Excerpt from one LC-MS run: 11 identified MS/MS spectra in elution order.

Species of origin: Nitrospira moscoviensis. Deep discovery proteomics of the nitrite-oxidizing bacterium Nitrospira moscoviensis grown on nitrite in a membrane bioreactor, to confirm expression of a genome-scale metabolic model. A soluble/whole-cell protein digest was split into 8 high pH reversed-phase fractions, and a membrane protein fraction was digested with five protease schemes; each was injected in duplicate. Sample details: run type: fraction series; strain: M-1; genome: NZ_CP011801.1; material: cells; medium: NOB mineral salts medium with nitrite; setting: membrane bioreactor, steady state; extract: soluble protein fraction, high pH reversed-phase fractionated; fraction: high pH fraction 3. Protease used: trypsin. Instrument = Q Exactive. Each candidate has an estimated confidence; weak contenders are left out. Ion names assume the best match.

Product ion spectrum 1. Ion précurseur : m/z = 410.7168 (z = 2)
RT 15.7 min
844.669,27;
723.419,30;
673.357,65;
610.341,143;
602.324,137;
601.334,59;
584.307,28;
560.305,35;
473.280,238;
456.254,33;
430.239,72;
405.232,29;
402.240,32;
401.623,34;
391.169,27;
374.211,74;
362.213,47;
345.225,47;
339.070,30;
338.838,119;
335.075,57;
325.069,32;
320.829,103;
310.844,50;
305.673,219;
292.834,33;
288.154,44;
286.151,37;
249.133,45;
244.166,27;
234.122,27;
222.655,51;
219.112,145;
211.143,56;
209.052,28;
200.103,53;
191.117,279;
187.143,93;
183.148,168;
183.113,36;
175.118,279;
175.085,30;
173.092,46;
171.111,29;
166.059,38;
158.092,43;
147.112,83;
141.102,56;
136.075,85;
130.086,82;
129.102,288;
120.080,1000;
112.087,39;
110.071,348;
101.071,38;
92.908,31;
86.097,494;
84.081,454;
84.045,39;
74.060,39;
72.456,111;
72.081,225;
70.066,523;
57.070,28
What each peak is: {"y1": 175.118, "y3": 374.211, "y4": 473.280, "y5": 602.324, "y6": 673.357, "b2": 219.112, "y1-NH3": 158.092, "y2-NH3": 286.151, "y4-NH3": 456.254, "y5-H2O": 584.307, "a2": 191.117, "Imm-V": 72.081, "Imm-E-H2O": 84.045, "Imm-Q": 101.071, "Imm-R-NH3": 112.087, "Imm-F": 120.080}
Candidate: FAEVAQR
Confidence: near certain, 99%
Also possible: none

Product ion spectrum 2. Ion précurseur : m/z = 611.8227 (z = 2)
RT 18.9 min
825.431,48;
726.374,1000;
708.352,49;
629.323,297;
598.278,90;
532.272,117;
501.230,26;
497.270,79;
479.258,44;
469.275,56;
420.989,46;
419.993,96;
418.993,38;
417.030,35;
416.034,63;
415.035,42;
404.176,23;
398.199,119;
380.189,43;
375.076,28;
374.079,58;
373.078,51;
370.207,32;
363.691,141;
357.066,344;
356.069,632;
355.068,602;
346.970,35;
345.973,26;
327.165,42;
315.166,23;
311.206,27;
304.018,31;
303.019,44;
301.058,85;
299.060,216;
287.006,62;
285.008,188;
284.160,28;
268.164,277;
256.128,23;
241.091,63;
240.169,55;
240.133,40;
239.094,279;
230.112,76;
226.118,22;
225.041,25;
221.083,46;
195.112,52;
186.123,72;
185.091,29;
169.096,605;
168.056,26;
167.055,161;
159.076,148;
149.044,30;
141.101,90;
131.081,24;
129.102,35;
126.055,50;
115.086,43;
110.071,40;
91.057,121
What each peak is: {"y6": 532.272, "y7": 629.323, "y7^2+": 315.166, "y8": 726.374, "y8^2+": 363.691, "b2": 159.076, "b3": 230.112, "b4": 327.165, "b5": 398.199, "b6": 497.270, "y1-H2O": 129.102, "y2-H2O": 186.123, "b5-H2O": 380.189, "b6-H2O": 479.258, "a2": 131.081, "a5": 370.207, "a6": 469.275, "GAP internal": 226.118, "APA internal": 240.133, "PAV internal": 268.164}
Candidate: TGAPAVPPPSGSGK
Confidence: near certain, 99%
Also possible: none

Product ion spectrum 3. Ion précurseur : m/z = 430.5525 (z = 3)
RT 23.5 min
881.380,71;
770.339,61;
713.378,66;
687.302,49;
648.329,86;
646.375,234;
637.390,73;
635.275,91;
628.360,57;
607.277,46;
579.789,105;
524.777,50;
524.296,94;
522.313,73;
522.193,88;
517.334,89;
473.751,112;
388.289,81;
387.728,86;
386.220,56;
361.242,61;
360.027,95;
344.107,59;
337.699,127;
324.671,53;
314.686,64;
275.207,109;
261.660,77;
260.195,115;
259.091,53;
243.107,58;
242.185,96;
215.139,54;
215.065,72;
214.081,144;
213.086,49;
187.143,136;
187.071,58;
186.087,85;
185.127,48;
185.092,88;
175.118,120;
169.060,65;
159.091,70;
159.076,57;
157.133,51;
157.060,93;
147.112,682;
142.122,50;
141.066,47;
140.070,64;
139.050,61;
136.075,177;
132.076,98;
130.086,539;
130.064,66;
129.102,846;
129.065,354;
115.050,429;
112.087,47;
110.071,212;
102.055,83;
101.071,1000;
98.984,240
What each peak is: {"y1": 147.112, "y2": 260.195, "y3": 361.242, "y5": 637.390, "y6^2+": 387.728, "y8^2+": 473.751, "b2": 115.050, "b3": 243.107, "y1-H2O": 129.102, "y1-NH3": 130.086, "y2-H2O": 242.185, "y10-NH3^2+": 579.789, "Imm-Q": 101.071, "Imm-H": 110.071, "Imm-Y": 136.075}
Candidate: GGQTGDHLYTIK
Confidence: near certain, 99%
Also possible: none

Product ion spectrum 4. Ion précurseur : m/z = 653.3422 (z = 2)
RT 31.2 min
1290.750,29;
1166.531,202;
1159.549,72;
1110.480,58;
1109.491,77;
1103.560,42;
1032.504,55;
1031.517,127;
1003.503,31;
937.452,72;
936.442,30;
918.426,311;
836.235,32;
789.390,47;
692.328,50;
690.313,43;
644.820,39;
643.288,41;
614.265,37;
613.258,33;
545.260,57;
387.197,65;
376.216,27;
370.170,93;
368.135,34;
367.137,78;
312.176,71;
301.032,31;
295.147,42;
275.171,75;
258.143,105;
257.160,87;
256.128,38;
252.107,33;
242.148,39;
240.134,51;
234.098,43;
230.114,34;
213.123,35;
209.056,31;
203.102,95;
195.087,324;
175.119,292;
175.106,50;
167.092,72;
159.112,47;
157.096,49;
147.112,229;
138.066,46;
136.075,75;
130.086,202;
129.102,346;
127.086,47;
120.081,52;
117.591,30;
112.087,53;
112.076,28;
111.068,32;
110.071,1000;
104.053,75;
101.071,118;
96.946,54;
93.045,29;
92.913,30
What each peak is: {"y1": 147.112, "y2": 275.171, "b2": 203.102, "b5": 545.260, "b6": 692.328, "b7": 789.390, "b8": 918.426, "b9": 1031.517, "y1-H2O": 129.102, "y1-NH3": 130.086, "y2-H2O": 257.160, "y2-NH3": 258.143, "b3-H2O": 256.128, "a2": 175.106, "prec-NH3^2+": 644.820, "Imm-Q": 101.071, "Imm-R-NH3": 112.087, "Imm-F": 120.081}
Candidate: TTADRFPELQK
Confidence: near certain, 99%
Also possible: none

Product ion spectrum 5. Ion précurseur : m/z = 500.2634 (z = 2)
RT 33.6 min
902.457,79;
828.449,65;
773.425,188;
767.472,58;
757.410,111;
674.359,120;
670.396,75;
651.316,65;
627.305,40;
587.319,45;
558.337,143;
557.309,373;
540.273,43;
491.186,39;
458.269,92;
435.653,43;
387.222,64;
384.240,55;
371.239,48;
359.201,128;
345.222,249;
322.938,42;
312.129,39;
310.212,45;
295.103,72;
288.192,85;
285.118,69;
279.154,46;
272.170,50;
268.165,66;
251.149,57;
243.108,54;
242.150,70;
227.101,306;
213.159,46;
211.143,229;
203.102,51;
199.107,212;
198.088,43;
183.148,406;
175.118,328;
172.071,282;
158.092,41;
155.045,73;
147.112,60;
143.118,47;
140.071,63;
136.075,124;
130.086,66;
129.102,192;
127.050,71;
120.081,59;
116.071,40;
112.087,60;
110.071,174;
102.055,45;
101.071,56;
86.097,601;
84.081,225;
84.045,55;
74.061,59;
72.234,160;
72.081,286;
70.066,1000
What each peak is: {"y1": 175.118, "y3": 345.222, "y5": 557.309, "y5^2+": 279.154, "y6": 670.396, "y7": 757.410, "y8": 828.449, "b2": 172.071, "b3": 243.108, "b6": 540.273, "y1-NH3": 158.092, "b2-NH3": 155.045, "b4-H2O": 312.129, "LP-CO internal": 183.148, "LP internal": 211.143, "Imm-P": 70.066, "Imm-L/I": 86.097, "Imm-R-NH3": 112.087}
Candidate: GNASLPDGLR
Confidence: near certain, 99%
Also possible: none

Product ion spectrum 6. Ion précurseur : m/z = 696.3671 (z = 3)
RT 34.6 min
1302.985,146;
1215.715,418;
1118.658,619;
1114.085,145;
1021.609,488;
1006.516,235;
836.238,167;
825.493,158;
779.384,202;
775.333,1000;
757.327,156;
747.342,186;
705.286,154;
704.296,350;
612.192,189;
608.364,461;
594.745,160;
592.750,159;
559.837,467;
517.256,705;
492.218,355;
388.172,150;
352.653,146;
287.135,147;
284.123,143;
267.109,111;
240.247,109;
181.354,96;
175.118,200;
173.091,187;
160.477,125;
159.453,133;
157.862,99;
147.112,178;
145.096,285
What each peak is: {"y1": 147.112, "y7": 825.493, "y9": 1021.609, "y10": 1118.658, "y10^2+": 559.837, "y11": 1215.715, "y11^2+": 608.364, "b2": 267.109, "b5": 492.218, "b7": 704.296, "b7^2+": 352.653, "b8": 775.333, "b8^2+": 388.172, "b8-H2O": 757.327, "a8": 747.342, "EGP internal": 284.123}
Candidate: HEGPAPDAPPPPVISRPQPK
Confidence: very likely, 90%
Also possible: none

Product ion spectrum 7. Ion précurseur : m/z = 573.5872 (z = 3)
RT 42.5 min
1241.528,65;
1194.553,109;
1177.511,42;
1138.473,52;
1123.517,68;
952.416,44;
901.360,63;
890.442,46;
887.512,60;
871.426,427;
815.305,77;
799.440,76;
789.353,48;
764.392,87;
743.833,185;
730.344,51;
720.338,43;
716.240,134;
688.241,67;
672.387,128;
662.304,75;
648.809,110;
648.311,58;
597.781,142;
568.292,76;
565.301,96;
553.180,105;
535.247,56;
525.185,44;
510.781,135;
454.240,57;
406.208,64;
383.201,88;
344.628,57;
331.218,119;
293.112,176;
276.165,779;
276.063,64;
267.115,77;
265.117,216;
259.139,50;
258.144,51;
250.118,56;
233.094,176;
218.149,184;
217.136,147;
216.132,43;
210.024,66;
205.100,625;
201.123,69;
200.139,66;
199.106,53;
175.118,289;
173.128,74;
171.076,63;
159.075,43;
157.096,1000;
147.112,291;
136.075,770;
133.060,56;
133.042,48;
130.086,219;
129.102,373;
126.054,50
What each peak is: {"y1": 147.112, "y2": 218.149, "y4": 406.208, "y5": 535.247, "y10": 1123.517, "y11": 1194.553, "y11^2+": 597.781, "y12^2+": 662.304, "y13^2+": 743.833, "b2": 233.094, "y1-H2O": 129.102, "y1-NH3": 130.086, "y2-H2O": 200.139, "y2-NH3": 201.123, "y7-NH3": 789.353, "a2": 205.100, "Imm-Y": 136.075}
Candidate: TMYEASMVRDEGMAK
Confidence: near certain, 99%
Also possible: none

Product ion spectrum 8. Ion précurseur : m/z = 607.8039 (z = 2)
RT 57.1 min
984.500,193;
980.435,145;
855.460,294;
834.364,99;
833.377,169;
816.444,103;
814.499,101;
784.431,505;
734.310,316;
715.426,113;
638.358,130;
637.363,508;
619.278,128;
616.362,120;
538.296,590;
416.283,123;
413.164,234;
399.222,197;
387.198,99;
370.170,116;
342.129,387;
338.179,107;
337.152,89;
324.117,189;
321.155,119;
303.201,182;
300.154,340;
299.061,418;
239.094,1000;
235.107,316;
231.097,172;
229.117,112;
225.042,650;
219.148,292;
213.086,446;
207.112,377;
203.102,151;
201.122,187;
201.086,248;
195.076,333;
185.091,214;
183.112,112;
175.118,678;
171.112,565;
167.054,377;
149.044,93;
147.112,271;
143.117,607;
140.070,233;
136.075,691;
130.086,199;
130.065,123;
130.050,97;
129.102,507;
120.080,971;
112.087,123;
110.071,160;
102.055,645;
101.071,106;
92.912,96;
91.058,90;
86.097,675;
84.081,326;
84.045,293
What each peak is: {"y1": 175.118, "y2": 338.179, "y4": 538.296, "y5": 637.363, "y6": 784.431, "y7": 855.460, "y8": 984.500, "b2": 231.097, "y2-NH3": 321.155, "b2-H2O": 213.086, "b3-H2O": 342.129, "b4-H2O": 413.164, "a1": 102.055, "a2": 203.102, "Imm-E-H2O": 84.045, "Imm-L/I": 86.097, "Imm-R-NH3": 112.087, "Imm-F": 120.080, "Imm-Y": 136.075}
Candidate: ETEAFVSLYR
Confidence: near certain, 99%
Also possible: none

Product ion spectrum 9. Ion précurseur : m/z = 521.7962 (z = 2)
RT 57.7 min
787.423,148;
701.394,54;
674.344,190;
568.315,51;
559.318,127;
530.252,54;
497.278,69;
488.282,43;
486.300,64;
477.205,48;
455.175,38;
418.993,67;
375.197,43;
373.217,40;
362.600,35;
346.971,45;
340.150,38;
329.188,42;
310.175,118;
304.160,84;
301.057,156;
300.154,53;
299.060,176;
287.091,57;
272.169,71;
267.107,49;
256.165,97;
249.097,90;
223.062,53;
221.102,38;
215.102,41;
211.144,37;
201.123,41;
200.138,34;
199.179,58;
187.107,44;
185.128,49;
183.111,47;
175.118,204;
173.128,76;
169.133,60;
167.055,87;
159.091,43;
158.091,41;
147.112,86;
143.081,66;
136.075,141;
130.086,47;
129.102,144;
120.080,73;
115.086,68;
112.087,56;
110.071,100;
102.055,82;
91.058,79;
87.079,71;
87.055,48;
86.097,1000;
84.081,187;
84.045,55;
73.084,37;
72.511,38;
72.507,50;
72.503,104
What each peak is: {"y1": 175.118, "y2": 304.160, "y3": 375.197, "y4": 488.282, "y5": 559.318, "y6": 674.344, "y7": 787.423, "b2": 143.081, "b3": 256.165, "y1-NH3": 158.091, "a2": 115.086, "LDA internal": 300.154, "Imm-E-H2O": 84.045, "Imm-L/I": 86.097, "Imm-E": 102.055, "Imm-R-NH3": 112.087}
Candidate: AAILDALAER
Confidence: near certain, 99%
Also possible: none

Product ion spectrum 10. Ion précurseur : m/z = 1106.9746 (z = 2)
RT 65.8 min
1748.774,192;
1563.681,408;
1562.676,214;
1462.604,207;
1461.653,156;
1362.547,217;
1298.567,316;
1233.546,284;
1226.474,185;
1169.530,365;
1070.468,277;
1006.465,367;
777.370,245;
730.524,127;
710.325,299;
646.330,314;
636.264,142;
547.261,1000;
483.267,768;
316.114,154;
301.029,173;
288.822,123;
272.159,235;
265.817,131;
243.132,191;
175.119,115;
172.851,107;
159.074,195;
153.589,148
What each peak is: {"y1": 175.119, "y5": 547.261, "y6": 710.325, "y9": 1070.468, "y10": 1233.546, "b2": 159.074, "b3": 272.159, "y5-CH4SO": 483.267, "y6-CH4SO": 646.330, "y7-CH4SO": 777.370, "y9-CH4SO": 1006.465, "y10-CH4SO": 1169.530, "y11-CH4SO": 1298.567, "y13-CH4SO": 1562.676, "EGE internal": 316.114}
Candidate: SAIEGETYEYTQMYPGM[Oxidation]AR
Confidence: very likely, 90%
Also possible: none

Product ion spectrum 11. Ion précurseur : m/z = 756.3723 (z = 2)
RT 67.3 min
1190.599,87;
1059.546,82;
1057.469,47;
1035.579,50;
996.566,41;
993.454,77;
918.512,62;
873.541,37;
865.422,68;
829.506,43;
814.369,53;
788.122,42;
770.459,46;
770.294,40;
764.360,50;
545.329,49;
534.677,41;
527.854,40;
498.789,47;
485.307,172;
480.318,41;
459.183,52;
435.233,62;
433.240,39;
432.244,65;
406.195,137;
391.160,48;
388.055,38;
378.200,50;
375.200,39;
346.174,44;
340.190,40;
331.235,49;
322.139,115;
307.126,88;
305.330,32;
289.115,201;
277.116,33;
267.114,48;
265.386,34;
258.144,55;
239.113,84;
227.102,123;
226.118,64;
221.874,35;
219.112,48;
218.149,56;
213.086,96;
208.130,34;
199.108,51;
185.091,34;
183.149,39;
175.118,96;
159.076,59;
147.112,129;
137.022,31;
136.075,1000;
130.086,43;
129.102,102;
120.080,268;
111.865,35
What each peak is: {"y1": 147.112, "y2": 218.149, "y3": 331.235, "y8": 829.506, "y11": 1190.599, "b2": 159.076, "b3": 322.139, "y1-H2O": 129.102, "y1-NH3": 130.086, "Imm-Y": 136.075}
Candidate: TGYMDDGNITLLAK
Confidence: very likely, 90%
Also possible: none